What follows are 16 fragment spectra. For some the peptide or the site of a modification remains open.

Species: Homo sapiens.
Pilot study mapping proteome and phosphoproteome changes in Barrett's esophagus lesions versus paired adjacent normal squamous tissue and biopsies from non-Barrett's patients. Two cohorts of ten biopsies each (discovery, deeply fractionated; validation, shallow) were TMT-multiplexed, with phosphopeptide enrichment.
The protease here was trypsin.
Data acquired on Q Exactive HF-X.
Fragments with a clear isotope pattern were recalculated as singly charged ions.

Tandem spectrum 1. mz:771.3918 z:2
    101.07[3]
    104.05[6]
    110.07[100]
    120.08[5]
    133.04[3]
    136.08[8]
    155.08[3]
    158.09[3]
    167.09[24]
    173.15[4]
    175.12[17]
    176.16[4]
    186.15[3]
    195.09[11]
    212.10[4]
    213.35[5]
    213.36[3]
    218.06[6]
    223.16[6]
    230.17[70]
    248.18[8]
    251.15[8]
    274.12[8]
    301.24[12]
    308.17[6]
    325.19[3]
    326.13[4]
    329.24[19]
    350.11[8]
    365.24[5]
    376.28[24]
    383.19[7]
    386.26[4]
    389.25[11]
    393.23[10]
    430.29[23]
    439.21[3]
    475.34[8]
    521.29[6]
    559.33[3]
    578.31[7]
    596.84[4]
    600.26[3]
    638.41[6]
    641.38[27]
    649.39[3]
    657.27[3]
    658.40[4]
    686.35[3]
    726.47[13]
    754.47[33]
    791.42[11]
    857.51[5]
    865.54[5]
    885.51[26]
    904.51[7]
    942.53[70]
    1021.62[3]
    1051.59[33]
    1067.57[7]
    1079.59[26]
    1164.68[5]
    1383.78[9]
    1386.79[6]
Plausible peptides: {"[+229.1629]-VTPNLMGHLC[+57.0215]GN": "very strong, 99%"}
Elemental formula: C62[13C]4H109N18[15N]O19S2
Intensity explained: 72%
Organism: Homo sapiens
Labelled peaks: M immonium = 104.05, H immonium = 110.07, C(cam) immonium = 133.04, internal GH-CO = 167.09, internal GH = 195.09, internal PN = 212.10, internal C[+57.0215]G = 218.06, internal HL-CO = 223.16, intact tag = 230.17, internal HL = 251.15, internal LC[+57.0215] = 274.12, a1+ = 301.24, internal GHL = 308.17, internal PNL = 325.19, internal MGH = 326.13, b1+ = 329.24, y3+ = 350.11, b2+ = 430.29, internal LMGH = 439.21, b9++ = 596.84, y5+ = 600.26, b4+ = 641.38, y6+ = 657.27, a5+ = 726.47, b5+ = 754.47, a6+ = 857.51, b6+ = 885.51, b7+ = 942.53, a8+ = 1051.59, b8+ = 1079.59

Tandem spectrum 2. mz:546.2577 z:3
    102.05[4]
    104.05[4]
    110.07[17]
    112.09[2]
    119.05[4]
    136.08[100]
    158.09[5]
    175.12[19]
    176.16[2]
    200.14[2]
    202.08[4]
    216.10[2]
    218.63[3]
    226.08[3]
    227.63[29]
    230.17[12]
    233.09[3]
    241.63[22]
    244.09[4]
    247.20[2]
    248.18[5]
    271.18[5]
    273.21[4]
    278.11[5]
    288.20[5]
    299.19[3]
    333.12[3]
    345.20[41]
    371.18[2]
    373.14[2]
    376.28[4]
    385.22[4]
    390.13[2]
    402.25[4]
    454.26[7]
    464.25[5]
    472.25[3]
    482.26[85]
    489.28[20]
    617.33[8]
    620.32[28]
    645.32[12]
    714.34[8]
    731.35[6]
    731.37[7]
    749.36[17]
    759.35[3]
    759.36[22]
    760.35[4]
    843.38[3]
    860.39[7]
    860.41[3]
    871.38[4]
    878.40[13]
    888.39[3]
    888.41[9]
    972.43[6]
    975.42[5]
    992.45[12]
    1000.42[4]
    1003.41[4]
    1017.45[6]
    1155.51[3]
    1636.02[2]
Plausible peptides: {"[+229.1629]-N[+0.9840]HYNEEMSNLR": "very strong, 99%"}
Elemental formula: C65[13C]4H106N19[15N]O24S
Intensity explained: 85%
Organism: Homo sapiens
Labelled peaks: E immonium = 102.05, M immonium = 104.05, H immonium = 110.07, R-NH3 immonium = 112.09, Y immonium = 136.08, y1-NH3+ = 158.09, y1+ = 175.12, internal SN = 202.08, internal NE-CO = 216.10, internal NE-H2O = 226.08, intact tag = 230.17, b2++ = 241.63, internal NE = 244.09, y2-NH3+ = 271.18, internal YN = 278.11, y2+ = 288.20, internal MSN = 333.12, b1+ = 345.20, b4-H2O++ = 371.18, internal NEE = 373.14, y3-NH3+ = 385.22, y3+ = 402.25, a2+ = 454.26, b2-H2O+ = 464.25, y4-NH3+ = 472.25, b2+ = 482.26, y4+ = 489.28, a3+ = 617.33, y5+ = 620.32, b3+ = 645.32, y6-H2O+ = 731.35, a4+ = 731.37, y6+ = 749.36, b4+ = 759.36, y7-H2O+ = 860.39, a5+ = 860.41, b5-NH3+ = 871.38, y7+ = 878.40, b5+ = 888.41, y8-NH3+ = 975.42, y8+ = 992.45, b6-NH3+ = 1000.42, b6+ = 1017.45, y9+ = 1155.51

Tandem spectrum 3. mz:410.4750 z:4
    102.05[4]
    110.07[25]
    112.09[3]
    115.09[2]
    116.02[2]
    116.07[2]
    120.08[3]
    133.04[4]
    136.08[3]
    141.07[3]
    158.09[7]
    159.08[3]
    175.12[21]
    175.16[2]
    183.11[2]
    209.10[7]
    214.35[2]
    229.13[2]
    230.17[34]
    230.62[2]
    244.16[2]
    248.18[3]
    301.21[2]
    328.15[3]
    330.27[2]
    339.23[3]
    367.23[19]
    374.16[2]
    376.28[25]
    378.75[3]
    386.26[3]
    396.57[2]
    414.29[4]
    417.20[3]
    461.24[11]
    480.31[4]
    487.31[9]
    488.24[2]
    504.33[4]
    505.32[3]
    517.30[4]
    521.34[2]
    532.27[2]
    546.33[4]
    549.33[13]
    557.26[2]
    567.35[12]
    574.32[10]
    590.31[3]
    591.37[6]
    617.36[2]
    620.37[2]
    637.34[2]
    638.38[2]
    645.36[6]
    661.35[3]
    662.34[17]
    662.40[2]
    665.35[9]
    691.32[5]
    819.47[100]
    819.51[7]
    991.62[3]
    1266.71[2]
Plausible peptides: {"AHHAAC[+57.0215]K[+229.1629]EEK[+229.1629]": "very strong, 99%"}
Elemental formula: C64[13C]8H117N19[15N]2O20S
Intensity explained: 27%
Organism: Homo sapiens
Labelled peaks: E immonium = 102.05, H immonium = 110.07, C(cam) immonium = 133.04, b2+ = 209.10, intact tag = 230.17, y2-H2O++ = 244.16, b3-H2O+ = 328.15, y1+ = 376.28, b4+ = 417.20, y2-H2O+ = 487.31, b5+ = 488.24, y2+ = 505.32, y4+ = 991.62

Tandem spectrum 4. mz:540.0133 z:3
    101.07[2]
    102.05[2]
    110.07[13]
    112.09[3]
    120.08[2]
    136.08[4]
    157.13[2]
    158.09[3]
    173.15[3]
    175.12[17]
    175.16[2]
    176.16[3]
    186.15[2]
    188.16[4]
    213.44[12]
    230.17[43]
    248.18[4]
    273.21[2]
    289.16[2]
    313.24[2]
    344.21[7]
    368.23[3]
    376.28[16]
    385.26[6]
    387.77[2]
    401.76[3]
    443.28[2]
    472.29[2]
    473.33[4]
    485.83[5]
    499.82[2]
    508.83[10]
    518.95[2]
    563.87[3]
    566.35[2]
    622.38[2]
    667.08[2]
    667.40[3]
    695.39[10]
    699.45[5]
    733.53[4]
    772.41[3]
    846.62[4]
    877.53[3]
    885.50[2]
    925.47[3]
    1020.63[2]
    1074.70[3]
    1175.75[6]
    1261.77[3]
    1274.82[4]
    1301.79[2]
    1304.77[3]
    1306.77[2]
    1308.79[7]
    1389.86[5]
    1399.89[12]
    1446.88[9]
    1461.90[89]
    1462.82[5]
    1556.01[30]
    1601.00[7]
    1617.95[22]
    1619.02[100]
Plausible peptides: {"[+229.1629]-NTAQQIK[+229.1629]K[+229.1629]": "weak, 50%", "anything else": "weak, 50%"}
Labelled peaks: Q immonium = 101.07, intact tag = 230.17, b1+ = 344.21, y1+ = 376.28, y2+ = 733.53, b5+ = 772.41, y3+ = 846.62, b6+ = 885.50, y7+ = 1274.82

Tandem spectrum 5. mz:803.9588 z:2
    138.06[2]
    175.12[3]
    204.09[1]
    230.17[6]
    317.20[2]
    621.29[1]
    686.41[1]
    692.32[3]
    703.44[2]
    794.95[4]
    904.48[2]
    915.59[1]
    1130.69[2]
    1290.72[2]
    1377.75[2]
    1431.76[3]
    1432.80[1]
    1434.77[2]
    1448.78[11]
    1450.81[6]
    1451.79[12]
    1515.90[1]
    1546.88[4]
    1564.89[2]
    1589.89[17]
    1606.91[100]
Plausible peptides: {"[+229.1629]-SC[+57.0215]GSAIVGGGK[+229.1629]R": "strong, 90%"}
Elemental formula: C61[13C]8H121N19[15N]2O20S
Intensity explained: 67%
Organism: Homo sapiens
Labelled peaks: y1+ = 175.12, intact tag = 230.17, b1+ = 317.20, b4+ = 621.29, y5-NH3+ = 686.41, b5+ = 692.32, y5+ = 703.44, precursor-H2O++ = 794.95, b7+ = 904.48, y7+ = 915.59, y10+ = 1130.69, y11+ = 1290.72, b11+ = 1432.80, precursor+ = 1606.91

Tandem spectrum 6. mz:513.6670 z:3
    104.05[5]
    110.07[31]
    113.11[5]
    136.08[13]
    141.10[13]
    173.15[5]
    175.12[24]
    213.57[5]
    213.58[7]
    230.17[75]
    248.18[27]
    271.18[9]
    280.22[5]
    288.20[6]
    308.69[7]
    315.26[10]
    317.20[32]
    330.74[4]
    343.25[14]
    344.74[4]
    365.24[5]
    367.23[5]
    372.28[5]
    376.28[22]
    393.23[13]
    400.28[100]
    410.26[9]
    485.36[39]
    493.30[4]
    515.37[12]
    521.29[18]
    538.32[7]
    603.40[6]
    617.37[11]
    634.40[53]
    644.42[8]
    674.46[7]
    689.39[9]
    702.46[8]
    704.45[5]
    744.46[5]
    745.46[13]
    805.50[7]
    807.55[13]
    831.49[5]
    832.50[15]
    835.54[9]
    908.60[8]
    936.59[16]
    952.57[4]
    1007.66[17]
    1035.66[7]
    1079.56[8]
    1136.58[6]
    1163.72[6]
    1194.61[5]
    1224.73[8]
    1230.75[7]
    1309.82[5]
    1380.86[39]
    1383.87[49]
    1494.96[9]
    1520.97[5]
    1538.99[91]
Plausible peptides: {"[+229.1629]-K[+229.1629]TFTVQK[+229.1629]": "strong, 85%", "anything else": "very weak, 15%"}
Elemental formula: C63[13C]12H126N13[15N]3O17
Intensity explained: 28%
Organism: Homo sapiens
Labelled peaks: intact tag = 230.17, b2++ = 344.74, y1+ = 376.28, y3+ = 603.40, y4+ = 704.45, a3+ = 807.55, b3+ = 835.54, a4+ = 908.60, b4+ = 936.59, y6+ = 952.57, a5+ = 1007.66, b5+ = 1035.66, b6+ = 1163.72, precursor+ = 1538.99

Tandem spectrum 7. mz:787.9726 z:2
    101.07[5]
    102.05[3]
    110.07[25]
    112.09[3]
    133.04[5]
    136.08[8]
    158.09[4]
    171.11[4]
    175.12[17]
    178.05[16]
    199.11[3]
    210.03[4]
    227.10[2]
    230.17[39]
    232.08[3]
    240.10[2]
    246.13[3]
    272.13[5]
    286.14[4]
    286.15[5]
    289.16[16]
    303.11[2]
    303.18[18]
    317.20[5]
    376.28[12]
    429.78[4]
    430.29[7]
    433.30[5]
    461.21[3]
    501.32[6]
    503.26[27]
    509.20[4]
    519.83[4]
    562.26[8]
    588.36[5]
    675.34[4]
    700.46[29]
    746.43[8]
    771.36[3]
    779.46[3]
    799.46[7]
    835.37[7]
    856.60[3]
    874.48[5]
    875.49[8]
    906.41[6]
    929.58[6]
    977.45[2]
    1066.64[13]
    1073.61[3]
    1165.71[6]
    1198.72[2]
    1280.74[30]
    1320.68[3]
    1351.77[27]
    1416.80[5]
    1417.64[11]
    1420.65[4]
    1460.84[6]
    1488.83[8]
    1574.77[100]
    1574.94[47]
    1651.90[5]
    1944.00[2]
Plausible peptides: {"[+229.1629]-SLASSAQPGLGK[+229.1629] isolated at M+1": "strong, 90%"}
Elemental formula: C63[13C]8H122N16[15N]2O21
Intensity explained: 21%
Organism: Homo sapiens
Labelled peaks: Q immonium = 101.07, intact tag = 230.17, b1+ = 317.20, y1+ = 376.28, b2+ = 430.29, y2+ = 433.30, b3+ = 501.32, b4+ = 588.36, y5+ = 700.46, b6+ = 746.43, b7+ = 874.48, b7+ isotope = 875.49, y9+ = 1073.61

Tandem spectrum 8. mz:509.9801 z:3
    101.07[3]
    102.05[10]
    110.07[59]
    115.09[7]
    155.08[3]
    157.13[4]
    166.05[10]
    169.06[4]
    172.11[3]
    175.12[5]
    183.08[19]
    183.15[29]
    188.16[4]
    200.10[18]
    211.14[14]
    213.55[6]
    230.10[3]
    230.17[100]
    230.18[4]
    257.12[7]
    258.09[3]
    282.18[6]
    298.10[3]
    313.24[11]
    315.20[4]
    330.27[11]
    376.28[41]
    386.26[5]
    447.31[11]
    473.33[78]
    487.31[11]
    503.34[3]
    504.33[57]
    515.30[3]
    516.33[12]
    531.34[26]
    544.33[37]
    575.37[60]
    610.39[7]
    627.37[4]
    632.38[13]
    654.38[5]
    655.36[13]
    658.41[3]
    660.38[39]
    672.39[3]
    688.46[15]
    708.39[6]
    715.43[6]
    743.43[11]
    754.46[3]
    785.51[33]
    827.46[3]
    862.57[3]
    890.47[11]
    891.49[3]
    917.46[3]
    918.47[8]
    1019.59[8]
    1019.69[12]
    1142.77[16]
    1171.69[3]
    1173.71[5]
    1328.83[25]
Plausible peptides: {"AQGEK[+229.1629]PLAGAK[+229.1629]": "very strong, 99%"}
Elemental formula: C62[13C]8H120N16[15N]2O19
Intensity explained: 51%
Labelled peaks: Q immonium = 101.07, E immonium = 102.05, a2+ = 172.11, b2-NH3+ = 183.08, b2+ = 200.10, intact tag = 230.17, b3+ = 257.12, internal PLA = 282.18, y1+ = 376.28, y2+ = 447.31, y3-NH3+ = 487.31, y3+ = 504.33, internal GEK[+229.1629] = 544.33, y4+ = 575.37, internal QGEK[+229.1629] = 672.39, y5+ = 688.46, a5+ = 715.43, b5+ = 743.43, y6+ = 785.51, y7+ = 1142.77, y9+ = 1328.83

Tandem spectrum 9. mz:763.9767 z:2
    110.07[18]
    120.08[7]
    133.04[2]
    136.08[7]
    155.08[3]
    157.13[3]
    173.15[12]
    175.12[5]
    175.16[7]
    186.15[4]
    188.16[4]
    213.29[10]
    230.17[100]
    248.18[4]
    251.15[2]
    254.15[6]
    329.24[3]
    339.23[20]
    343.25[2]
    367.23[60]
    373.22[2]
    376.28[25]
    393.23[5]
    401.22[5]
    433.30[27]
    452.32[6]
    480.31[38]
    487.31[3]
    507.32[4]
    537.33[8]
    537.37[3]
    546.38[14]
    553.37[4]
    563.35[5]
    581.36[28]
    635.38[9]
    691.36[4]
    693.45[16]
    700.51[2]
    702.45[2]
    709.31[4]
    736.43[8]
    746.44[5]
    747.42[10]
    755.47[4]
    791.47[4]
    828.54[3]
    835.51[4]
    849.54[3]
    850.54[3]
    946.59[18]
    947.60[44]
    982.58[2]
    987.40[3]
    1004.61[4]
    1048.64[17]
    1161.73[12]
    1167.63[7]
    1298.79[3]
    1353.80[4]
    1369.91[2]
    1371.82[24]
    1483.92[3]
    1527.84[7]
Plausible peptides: {"[+229.1629]-HLTPGVFIGK[+229.1629]": "very strong, 99%"}
Elemental formula: C67[13C]8H121N15[15N]2O16
Intensity explained: 60%
Organism: Homo sapiens
Labelled peaks: H immonium = 110.07, F immonium = 120.08, internal PG = 155.08, intact tag = 230.17, internal PGV = 254.15, a1+ = 339.23, b1+ = 367.23, y1+ = 376.28, internal PGVF = 401.22, y2+ = 433.30, a2+ = 452.32, b2+ = 480.31, y3+ = 546.38, a3+ = 553.37, b3-H2O+ = 563.35, b3+ = 581.36, y4+ = 693.45, precursor-NH3++ = 755.47, y6+ = 849.54, y6+ isotope = 850.54, y7+ = 946.59

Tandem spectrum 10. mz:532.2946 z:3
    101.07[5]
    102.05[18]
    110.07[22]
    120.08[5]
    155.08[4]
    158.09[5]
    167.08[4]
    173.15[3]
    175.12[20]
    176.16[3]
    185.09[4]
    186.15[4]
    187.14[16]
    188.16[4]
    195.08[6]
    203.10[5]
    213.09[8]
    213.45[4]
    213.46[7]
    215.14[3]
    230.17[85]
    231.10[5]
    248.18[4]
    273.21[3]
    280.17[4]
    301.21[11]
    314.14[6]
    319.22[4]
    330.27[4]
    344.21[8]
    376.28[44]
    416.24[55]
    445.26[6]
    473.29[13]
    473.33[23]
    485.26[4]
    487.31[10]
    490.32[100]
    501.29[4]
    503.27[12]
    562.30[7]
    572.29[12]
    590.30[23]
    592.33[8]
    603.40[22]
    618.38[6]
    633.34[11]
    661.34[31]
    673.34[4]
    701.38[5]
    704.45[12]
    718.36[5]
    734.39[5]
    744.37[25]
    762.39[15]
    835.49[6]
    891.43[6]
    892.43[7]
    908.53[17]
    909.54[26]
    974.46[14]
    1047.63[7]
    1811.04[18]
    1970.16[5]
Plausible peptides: {"[+229.1629]-AN[+0.9840]SSATETINK[+229.1629]": "very strong, 99%"}
Elemental formula: C61[13C]8H117N15[15N]2O25
Intensity explained: 68%
Organism: Homo sapiens
Labelled peaks: E immonium = 102.05, internal TI-CO = 187.14, internal TE-CO = 203.10, internal TE-H2O = 213.09, internal TI = 215.14, intact tag = 230.17, internal TE = 231.10, a1+ = 273.21, b1+ = 301.21, y4-NH3++ = 344.21, y1+ = 376.28, b2+ = 416.24, y2-NH3+ = 473.29, b3-H2O+ = 485.26, y2+ = 490.32, b3+ = 503.27, a4+ = 562.30, b4-H2O+ = 572.29, b4+ = 590.30, y3+ = 603.40, a5+ = 633.34, b5+ = 661.34, y4+ = 704.45, a6+ = 734.39, b6-H2O+ = 744.37, b6+ = 762.39, b7+ = 891.43, b8-H2O+ = 974.46

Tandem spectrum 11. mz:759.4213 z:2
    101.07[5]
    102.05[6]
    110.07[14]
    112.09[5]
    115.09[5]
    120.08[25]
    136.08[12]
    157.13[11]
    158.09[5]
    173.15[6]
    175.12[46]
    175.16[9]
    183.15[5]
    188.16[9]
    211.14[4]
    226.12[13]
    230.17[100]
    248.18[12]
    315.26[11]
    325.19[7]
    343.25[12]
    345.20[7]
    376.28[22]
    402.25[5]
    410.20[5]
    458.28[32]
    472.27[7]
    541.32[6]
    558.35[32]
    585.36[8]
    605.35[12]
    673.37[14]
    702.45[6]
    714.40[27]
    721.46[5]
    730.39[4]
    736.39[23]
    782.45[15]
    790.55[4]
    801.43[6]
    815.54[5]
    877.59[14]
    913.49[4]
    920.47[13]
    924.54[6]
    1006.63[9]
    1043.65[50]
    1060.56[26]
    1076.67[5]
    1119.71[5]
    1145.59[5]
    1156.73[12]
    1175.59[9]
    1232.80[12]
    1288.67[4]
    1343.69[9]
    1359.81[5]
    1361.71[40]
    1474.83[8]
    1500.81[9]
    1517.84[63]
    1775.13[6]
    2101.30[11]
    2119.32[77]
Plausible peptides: {"[+229.1629]-LDFMPSPQVVR": "very strong, 99%"}
Elemental formula: C66[13C]4H113N16[15N]O18S
Intensity explained: 44%
Organism: Homo sapiens
Labelled peaks: Q immonium = 101.07, R-NH3 immonium = 112.09, F immonium = 120.08, y1-NH3+ = 158.09, y1+ = 175.12, intact tag = 230.17, a1+ = 315.26, internal PQV = 325.19, b1+ = 343.25, internal PSPQ = 410.20, b2+ = 458.28, b3+ = 605.35, b4+ = 736.39, y7+ = 782.45, y8+ = 913.49, b6+ = 920.47, y9+ = 1060.56, b8+ = 1145.59, y10+ = 1175.59, precursor+ = 1517.84

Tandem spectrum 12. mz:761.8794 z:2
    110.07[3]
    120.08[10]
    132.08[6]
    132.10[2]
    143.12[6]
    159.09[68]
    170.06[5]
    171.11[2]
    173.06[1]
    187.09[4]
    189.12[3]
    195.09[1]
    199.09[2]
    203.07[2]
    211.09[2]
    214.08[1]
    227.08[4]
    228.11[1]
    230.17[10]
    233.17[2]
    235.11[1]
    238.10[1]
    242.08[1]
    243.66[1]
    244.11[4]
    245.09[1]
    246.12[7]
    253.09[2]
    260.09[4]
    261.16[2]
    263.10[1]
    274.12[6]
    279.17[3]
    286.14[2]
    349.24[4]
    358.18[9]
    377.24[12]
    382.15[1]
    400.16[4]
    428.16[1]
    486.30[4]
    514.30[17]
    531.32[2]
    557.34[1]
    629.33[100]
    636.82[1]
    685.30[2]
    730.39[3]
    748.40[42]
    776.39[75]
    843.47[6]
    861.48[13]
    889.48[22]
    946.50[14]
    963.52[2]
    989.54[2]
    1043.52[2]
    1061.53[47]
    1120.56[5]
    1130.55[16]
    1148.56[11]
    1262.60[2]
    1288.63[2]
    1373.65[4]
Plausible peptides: {"[+229.1629]-FHDFLGDSWGI": "very strong, 99%"}
Elemental formula: C70[13C]4H100N15[15N]O19
Intensity explained: 88%
Organism: Homo sapiens
Labelled peaks: H immonium = 110.07, F immonium = 120.08, y1+ = 132.10, W immonium = 159.09, y2-H2O+ = 171.11, internal GD = 173.06, y2+ = 189.12, internal DS = 203.07, intact tag = 230.17, internal FL-CO = 233.17, internal DF-CO = 235.11, internal GDS-H2O = 242.08, internal WG = 244.11, internal SW-CO = 246.12, internal HD = 253.09, internal GDS = 260.09, internal FL = 261.16, internal DF = 263.10, internal SW = 274.12, internal LGD = 286.14, a1+ = 349.24, b1+ = 377.24, internal HDF = 400.16, a2+ = 486.30, b2+ = 514.30, b3+ = 629.33, a4+ = 748.40, b4+ = 776.39, a5+ = 861.48, b5+ = 889.48, b6+ = 946.50, b7-H2O+ = 1043.52, b7+ = 1061.53, a8+ = 1120.56, b8-H2O+ = 1130.55, b8+ = 1148.56, b10-H2O+ = 1373.65

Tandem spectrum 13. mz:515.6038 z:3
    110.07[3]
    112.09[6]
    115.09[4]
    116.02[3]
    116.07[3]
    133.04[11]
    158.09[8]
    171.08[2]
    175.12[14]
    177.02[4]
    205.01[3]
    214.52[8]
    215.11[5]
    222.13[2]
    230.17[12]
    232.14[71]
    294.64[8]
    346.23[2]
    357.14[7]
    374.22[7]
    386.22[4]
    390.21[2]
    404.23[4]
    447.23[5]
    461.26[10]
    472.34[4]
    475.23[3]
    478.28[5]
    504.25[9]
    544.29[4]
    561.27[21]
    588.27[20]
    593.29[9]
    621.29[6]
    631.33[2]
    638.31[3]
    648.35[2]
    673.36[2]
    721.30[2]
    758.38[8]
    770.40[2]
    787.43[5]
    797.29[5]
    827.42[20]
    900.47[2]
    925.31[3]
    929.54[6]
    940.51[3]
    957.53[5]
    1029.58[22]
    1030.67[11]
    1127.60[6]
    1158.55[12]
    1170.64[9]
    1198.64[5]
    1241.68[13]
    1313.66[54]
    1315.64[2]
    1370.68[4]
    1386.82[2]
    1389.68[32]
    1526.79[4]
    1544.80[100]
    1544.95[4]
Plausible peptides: {"[+229.1629]-GSP[+15.9949]GSRGLP[+15.9949]GADGR": "moderate, 75%", "anything else": "very weak, 25%"}
Labelled peaks: R-NH3 immonium = 112.09, y1-NH3+ = 158.09, internal P[+15.9949]G = 171.08, y1+ = 175.12, y2-NH3+ = 215.11, intact tag = 230.17, y2+ = 232.14, y6++ = 294.64, a2+ = 346.23, internal P[+15.9949]GAD = 357.14, b2+ = 374.22, y5+ = 475.23, b4+ = 544.29, y6+ = 588.27, b5+ = 631.33, y8+ = 758.38, b6-NH3+ = 770.40, b6+ = 787.43, b7-NH3+ = 827.42, a8+ = 929.54, b8-NH3+ = 940.51, b8+ = 957.53, b10+ = 1127.60, a11+ = 1170.64, b11+ = 1198.64, b12+ = 1313.66, b13+ = 1370.68, precursor+ = 1544.80

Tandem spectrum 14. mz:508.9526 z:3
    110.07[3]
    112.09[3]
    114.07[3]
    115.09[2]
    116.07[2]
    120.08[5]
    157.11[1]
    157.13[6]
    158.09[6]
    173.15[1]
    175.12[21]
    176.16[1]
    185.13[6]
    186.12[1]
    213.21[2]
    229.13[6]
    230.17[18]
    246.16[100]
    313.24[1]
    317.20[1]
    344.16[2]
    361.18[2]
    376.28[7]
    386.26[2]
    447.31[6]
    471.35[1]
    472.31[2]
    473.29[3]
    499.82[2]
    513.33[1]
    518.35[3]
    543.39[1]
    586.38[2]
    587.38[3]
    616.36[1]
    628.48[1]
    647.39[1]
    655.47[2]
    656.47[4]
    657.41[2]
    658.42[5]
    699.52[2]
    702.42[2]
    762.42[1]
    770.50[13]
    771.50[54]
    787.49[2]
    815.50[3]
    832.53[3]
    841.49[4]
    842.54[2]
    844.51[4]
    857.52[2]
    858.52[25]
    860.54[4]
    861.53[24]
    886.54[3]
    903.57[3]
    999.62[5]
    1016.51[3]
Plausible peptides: {"NK[+229.1629]GSFDEAAK[+229.1629]": "strong, 90%"}
Elemental formula: C61[13C]8H111N15[15N]2O21
Intensity explained: 11%
Organism: Homo sapiens
Labelled peaks: F immonium = 120.08, intact tag = 230.17, y1+ = 376.28, y2+ = 447.31, b2+ = 472.31, y3+ = 518.35, b4+ = 616.36, y4+ = 647.39, y5+ = 762.42

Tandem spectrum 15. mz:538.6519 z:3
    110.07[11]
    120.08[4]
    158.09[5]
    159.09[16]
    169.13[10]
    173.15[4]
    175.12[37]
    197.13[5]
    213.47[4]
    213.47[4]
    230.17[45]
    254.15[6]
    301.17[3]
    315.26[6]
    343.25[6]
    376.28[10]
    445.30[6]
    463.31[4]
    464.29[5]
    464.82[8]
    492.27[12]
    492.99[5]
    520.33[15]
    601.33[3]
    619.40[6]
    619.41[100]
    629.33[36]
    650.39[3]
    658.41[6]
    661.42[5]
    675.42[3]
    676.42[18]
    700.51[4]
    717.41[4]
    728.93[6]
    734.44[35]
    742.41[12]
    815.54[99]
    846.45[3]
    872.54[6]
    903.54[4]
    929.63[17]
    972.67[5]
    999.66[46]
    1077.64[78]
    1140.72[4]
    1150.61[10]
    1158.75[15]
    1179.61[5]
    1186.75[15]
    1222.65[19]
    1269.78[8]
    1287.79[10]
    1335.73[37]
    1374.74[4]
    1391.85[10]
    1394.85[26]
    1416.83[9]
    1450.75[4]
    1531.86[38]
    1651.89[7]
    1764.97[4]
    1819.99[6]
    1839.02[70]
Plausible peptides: {"[+229.1629]-FDHIPVGVGSK[+229.1629]": "strong, 90%"}
Elemental formula: C69[13C]8H122N16[15N]2O19
Intensity explained: 19%
Organism: Homo sapiens
Labelled peaks: H immonium = 110.07, F immonium = 120.08, intact tag = 230.17, y1+ = 376.28, y2-H2O+ = 445.30, y2+ = 463.31, b2+ = 492.27, y3+ = 520.33, a3+ = 601.33, y4+ = 619.40, b3+ = 629.33, y5-H2O+ = 658.41, y5+ = 676.42, b4+ = 742.41, y7+ = 872.54

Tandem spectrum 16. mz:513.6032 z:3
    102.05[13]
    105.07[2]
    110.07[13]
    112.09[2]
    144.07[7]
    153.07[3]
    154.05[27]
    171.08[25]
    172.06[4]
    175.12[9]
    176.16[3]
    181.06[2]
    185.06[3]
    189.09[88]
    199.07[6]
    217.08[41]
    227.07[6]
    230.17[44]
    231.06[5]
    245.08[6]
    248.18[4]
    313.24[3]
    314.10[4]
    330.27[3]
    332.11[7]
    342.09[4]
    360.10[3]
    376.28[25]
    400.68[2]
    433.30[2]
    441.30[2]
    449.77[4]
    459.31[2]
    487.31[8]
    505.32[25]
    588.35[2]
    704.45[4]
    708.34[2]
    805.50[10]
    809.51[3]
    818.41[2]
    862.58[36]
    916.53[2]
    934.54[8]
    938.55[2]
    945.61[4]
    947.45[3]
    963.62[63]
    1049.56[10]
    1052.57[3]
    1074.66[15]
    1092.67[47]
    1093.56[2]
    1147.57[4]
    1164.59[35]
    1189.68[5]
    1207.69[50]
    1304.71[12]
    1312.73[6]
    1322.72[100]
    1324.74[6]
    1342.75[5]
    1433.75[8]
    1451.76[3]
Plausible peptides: {"SEDDETK[+229.1629]EK[+229.1629]": "very strong, 99%"}
Elemental formula: C58[13C]8H109N13[15N]2O26
Intensity explained: 74%
Organism: Homo sapiens
Labelled peaks: E immonium = 102.05, a2+ = 189.09, b2-H2O+ = 199.07, b2+ = 217.08, internal ED-H2O = 227.07, intact tag = 230.17, internal DD = 231.06, internal ED = 245.08, b3-H2O+ = 314.10, b3+ = 332.11, internal EDD-H2O = 342.09, internal EDD = 360.10, y1+ = 376.28, internal TK[+229.1629]-H2O = 441.30, internal TK[+229.1629] = 459.31, y2-H2O+ = 487.31, y2+ = 505.32, internal ETK[+229.1629] = 588.35, y3+ = 862.58, y4-H2O+ = 945.61, y4+ = 963.62, y5-H2O+ = 1074.66, y5+ = 1092.67, y6-H2O+ = 1189.68, y6+ = 1207.69, y7-H2O+ = 1304.71, y7+ = 1322.72, y8-H2O+ = 1433.75, y8+ = 1451.76